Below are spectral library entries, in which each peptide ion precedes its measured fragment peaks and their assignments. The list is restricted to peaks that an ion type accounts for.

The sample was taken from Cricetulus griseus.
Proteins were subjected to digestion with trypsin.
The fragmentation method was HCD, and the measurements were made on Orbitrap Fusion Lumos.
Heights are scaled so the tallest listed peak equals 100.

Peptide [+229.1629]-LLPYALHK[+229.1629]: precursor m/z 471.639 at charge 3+
230.1701;60 = tag ion
257.1709;41 = y2++
315.2594;13 = a1
332.1607;3 = internal PYA
343.2546;39 = b1
359.2495;3 = y1-NH3
376.2762;83 = y1
428.3432;6 = a2
456.3380;100 = b2
513.3351;40 = y2
553.3916;6 = b3
626.4188;9 = y3
679.4451;8 = y4-H2O
688.4597;15 = a4
697.4557;6 = y4
716.4546;33 = b4
759.4971;9 = a5
787.4918;26 = b5
900.5757;5 = b6
Confidence: 0.99